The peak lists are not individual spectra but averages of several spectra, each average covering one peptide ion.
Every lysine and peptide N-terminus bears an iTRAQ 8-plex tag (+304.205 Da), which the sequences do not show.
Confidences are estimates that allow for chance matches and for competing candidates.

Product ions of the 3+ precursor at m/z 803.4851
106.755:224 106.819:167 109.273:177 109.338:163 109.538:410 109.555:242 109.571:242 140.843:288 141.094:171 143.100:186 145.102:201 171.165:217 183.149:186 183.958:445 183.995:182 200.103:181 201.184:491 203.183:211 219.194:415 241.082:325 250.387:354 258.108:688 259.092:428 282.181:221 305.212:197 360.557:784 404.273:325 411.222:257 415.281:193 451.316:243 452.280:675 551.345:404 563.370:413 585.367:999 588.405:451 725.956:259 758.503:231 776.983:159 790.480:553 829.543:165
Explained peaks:
| m/z | ion |
|---|---|
| 451.316 | y(1) |
| 404.273 | b(1) |
| 588.405 | b(3) |
| 758.503 | b(5) |
| 829.543 | b(6) |
| 305.212 | intact tag |
Best candidate: VAILGAAGGIGQ(deam)SLSLLMK
P(correct): 90%
Mods: deamidation on Q12; Elemental formula: C94[13C]14H190N26[15N]2O30S; Bond coverage: 5 of 18; Taxon: Arabidopsis thaliana; Order taken from the database: A2-I3, L4-G5, A7-M18

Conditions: The sample derives from Arabidopsis thaliana. How were the ions fragmented? By HCD.